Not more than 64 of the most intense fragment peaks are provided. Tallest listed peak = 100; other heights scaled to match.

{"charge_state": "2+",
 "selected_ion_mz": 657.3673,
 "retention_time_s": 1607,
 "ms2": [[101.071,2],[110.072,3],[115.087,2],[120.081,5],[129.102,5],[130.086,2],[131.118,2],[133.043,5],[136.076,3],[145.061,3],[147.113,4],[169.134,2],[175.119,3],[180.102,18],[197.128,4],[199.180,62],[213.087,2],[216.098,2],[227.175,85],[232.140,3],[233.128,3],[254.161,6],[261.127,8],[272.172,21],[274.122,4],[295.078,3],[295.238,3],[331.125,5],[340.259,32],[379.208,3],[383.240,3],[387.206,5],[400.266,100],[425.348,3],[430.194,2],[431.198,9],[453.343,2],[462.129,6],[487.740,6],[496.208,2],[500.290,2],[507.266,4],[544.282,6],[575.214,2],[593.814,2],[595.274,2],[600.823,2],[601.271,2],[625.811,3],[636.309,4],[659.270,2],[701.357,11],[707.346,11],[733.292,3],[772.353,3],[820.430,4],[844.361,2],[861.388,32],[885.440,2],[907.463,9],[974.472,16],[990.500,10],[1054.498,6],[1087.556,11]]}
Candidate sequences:
- LLLIC(cam)GEDPRK 0.99
Calculated monoisotopic mass: 1312.7173 Da | Precursor mass error: +2.1 ppm | Explained intensity: 71% | Cleavages seen: 7 of 10 | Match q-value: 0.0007 | Protein's organism: Acetivibrio thermocellus | Observed mass: 1312.720 Da | Order not shown by the fragments: G6-D8, P9-R10
Peak identities: 129.102 -> y1-18 | 130.086 -> y1-17 | 133.043 -> Imm-C(cam) | 147.113 -> y1 | 199.180 -> a2 | 213.087 -> internal-DP | 227.175 -> b2 | 254.161 -> internal-PR | 274.122 -> internal-IC(cam) | 340.259 -> b3 | 383.240 -> y3-17 | 387.206 -> internal-LIC(cam) | 400.266 -> y3 | 425.348 -> a4 | 431.198 -> y7^2 | 453.343 -> b4 | 462.129 -> internal-C(cam)GED | 487.740 -> y8^2 | 500.290 -> internal-LLIC(cam) | 544.282 -> y9^2 | 600.823 -> y10^2 | 701.357 -> y6 | 844.361 -> y7-17 | 861.388 -> y7 | 974.472 -> y8 | 1087.556 -> y9
Another precursor seems to contribute: SGADVIIYSM(ox)DK (2+), giving 145.061 -> b2 | 216.098 -> b3 | 331.125 -> b4 | 430.194 -> b5 | 496.208 -> y4 | 659.270 -> y5 | 772.353 -> y6 | 885.440 -> y7

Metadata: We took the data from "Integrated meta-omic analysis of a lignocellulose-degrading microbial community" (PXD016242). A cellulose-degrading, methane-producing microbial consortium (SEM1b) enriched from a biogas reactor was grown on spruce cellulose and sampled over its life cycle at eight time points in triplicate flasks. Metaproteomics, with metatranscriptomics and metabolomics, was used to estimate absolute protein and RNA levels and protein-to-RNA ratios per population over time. Recorded for this sample: organism: SEM1b microbial consortium (Ruminiclostridium thermocellum, Coprothermobacter proteolyticus, Methanothermobacter thermautotrophicus and others); material: cells from culture; medium: spruce cellulose medium; time: 23 h. The peptides come from proteins digested with trypsin. The measurements used Q Exactive as the mass spectrometer and HCD for fragmentation.